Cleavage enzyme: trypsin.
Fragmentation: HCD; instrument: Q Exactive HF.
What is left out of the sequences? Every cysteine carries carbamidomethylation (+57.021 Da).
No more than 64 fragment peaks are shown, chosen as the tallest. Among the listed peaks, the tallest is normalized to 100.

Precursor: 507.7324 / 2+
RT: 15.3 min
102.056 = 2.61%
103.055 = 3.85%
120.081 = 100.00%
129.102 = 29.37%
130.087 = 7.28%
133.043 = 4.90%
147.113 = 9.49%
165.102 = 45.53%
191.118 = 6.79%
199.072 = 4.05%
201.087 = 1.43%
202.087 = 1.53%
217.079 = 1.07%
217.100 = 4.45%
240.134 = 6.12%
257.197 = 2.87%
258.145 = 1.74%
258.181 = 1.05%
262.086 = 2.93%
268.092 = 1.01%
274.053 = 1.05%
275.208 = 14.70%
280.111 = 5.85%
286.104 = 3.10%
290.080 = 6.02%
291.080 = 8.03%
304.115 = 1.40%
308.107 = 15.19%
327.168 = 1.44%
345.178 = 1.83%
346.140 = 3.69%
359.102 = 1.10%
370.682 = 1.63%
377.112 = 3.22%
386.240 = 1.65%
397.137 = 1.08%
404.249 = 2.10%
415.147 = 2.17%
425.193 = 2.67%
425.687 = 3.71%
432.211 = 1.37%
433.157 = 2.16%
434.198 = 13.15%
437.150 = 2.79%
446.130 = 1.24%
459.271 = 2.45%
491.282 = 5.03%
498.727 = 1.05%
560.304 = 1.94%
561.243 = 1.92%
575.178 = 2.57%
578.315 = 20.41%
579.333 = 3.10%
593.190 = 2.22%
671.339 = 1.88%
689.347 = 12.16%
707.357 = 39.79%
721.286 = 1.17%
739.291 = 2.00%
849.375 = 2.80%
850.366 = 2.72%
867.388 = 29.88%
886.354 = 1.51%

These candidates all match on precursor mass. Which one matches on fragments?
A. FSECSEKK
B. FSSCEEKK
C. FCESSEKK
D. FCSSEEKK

Final answer: C, FCESSEKK. b and y ions that find a matching peak: 6 for A, 5 for B, 10 for C and 7 for D.

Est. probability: 99%
Ions assigned: 102.056 immonium E | 120.081 immonium F | 129.102 y1-H2O | 130.087 y1-NH3 | 133.043 immonium C(cam) | 147.113 y1 | 240.134 internal EK-H2O | 257.197 y2-H2O | 258.145 internal EK | 258.181 y2-NH3 | 262.086 internal CE-CO | 275.208 y2 | 280.111 a2 | 286.104 internal ESS-H2O | 290.080 internal CE | 304.115 internal ESS | 308.107 b2 | 345.178 y6-H2O²⁺ | 359.102 internal CES-H2O | 377.112 internal CES | 386.240 y3-H2O | 404.249 y3 | 425.193 y7-H2O²⁺ | 425.687 y7-NH3²⁺ | 432.211 internal SSEK | 433.157 internal ESSE | 434.198 y7²⁺ | 437.150 b3 | 491.282 y4 | 498.727 precursor-H2O²⁺ | 560.304 y5-H2O | 578.315 y5 | 689.347 y6-H2O | 707.357 y6 | 849.375 y7-H2O | 850.366 y7-NH3 | 867.388 y7